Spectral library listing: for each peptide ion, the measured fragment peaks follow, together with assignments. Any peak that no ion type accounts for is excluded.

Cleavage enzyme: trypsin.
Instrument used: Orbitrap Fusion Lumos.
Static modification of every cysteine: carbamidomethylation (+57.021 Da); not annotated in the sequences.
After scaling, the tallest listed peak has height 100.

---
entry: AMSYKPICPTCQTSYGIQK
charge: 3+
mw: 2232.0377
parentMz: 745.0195
mass_to_charge: [101.071, 129.102, 130.086, 133.043, 136.075, 147.113, 171.113, 175.090, 183.149, 199.108, 203.085, 211.145, 257.160, 258.143, 272.105, 275.171, 289.095, 290.117, 292.165, 339.240, 341.127, 359.139, 371.174, 379.197, 388.255, 435.171, 445.277, 487.199, 499.269, 608.341, 641.804, 695.372, 721.824, 791.409, 796.419, 907.451, 924.475, 951.440, 1084.506, 1185.555, 1264.603, 1282.606, 1442.635, 1652.781, 1780.873, 2030.970]
rel: [8, 84, 10, 33, 15, 14, 16, 100, 17, 9, 36, 13, 24, 37, 13, 34, 14, 21, 15, 8, 12, 11, 52, 7, 10, 15, 48, 10, 28, 35, 9, 62, 8, 27, 75, 30, 22, 45, 57, 17, 15, 56, 14, 15, 15, 18]
annotation: ["immonium Q", "y1-H2O+", "y1-NH3+", "immonium C(cam)", "immonium Y", "y1+", "int(GI)", "a2+", "int(PI-CO)", "int(PT)", "b2+", "int(PI)", "y2-H2O+", "y2-NH3+", "b3-H2O+", "y2+", "int(CQ)", "b3+", "int(YK)", "int(KPI)", "int(CPT-H2O)", "int(CPT)", "int(PIC)", "int(SYK)", "y3+", "b4-H2O+", "y4+", "int(PTCQ)", "int(KPIC)", "y5+", "y11++", "y6+", "y12++", "b7+", "y7+", "y8-NH3+", "y8+", "b8+", "y9+", "y10+", "y11-H2O+", "y11+", "y12+", "y14+", "y15+", "y17+"]
Match probability: 99%

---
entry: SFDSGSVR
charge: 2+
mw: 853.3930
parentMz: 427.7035
mass_to_charge: [120.081, 158.092, 175.119, 203.066, 207.112, 235.107, 257.160, 263.102, 347.120, 350.134, 361.218, 401.213, 418.240, 487.262, 488.245, 505.271, 602.284, 620.298, 767.365]
rel: [18, 4, 23, 1, 100, 9, 3, 4, 2, 2, 1, 1, 10, 1, 1, 44, 17, 81, 2]
annotation: ["immonium F", "y1-NH3+", "y1+", "int(DS)", "a2+", "b2+", "y2-NH3+", "int(FD)", "int(DSGS)", "b3+", "y3+", "y4-NH3+", "y4+", "y5-H2O+", "y5-NH3+", "y5+", "y6-H2O+", "y6+", "y7+"]
Match probability: 99%

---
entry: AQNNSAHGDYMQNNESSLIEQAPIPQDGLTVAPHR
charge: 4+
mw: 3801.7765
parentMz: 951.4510
mass_to_charge: [101.070, 175.118, 200.101, 226.117, 243.134, 244.092, 341.143, 371.191, 392.203, 398.165, 409.232, 480.270, 511.247, 652.356, 680.379, 723.314, 829.321, 850.487, 895.369, 965.509, 1041.399, 1058.422, 1093.570, 1189.465, 1190.631, 1317.524, 1400.764, 1674.669]
rel: [5, 5, 7, 6, 3, 4, 8, 4, 3, 4, 12, 12, 3, 3, 11, 3, 3, 26, 3, 13, 3, 6, 3, 8, 100, 5, 27, 6]
annotation: ["immonium Q", "y1+", "b2+", "int(PQ)", "int(IE)", "int(NE)", "int(PQD)", "int(IEQ)", "y3-NH3+", "int(PQDG)", "y3+", "y4+", "int(PQDGL)", "y12++", "y6+", "b7+", "b15-NH3++", "y8+", "b9+", "y9+", "b10-NH3+", "b10+", "y10+", "b11+", "y11+", "b12+", "y13+", "b15+"]
Match probability: 99%

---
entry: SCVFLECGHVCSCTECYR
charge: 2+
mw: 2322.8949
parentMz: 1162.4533
mass_to_charge: [110.071, 175.119, 248.069, 261.158, 347.138, 476.196, 494.207, 498.213, 728.299, 888.343, 975.367, 1038.920, 1135.396, 1234.463, 1371.537, 1428.535, 1717.626, 1977.779]
rel: [6, 25, 86, 12, 94, 15, 26, 20, 10, 9, 30, 9, 100, 70, 11, 47, 15, 36]
annotation: ["immonium H", "y1+", "b2+", "int(FL)", "b3+", "b4-H2O+", "b4+", "y3+", "y5+", "y6+", "y7+", "y16++", "y8+", "y9+", "y10+", "y11+", "y13+", "y15+"]
Match probability: 99%

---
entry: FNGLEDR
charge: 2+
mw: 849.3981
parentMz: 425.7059
mass_to_charge: [102.055, 112.087, 120.081, 143.118, 158.092, 171.112, 172.072, 175.119, 234.123, 245.092, 262.118, 273.118, 290.145, 302.113, 319.140, 401.176, 402.161, 419.188, 532.272, 572.265, 589.293, 686.309, 703.336]
rel: [1, 2, 100, 4, 3, 2, 2, 28, 4, 10, 10, 5, 19, 2, 4, 5, 2, 27, 6, 2, 60, 33, 35]
annotation: ["immonium E", "immonium R-NH3", "immonium F", "int(GL-CO)", "y1-NH3+", "int(GL)", "int(NG)", "y1+", "a2+", "b2-NH3+", "b2+", "y2-NH3+", "y2+", "b3-NH3+", "b3+", "y3-H2O+", "y3-NH3+", "y3+", "y4+", "y5-NH3+", "y5+", "y6-NH3+", "y6+"]
Match probability: 99%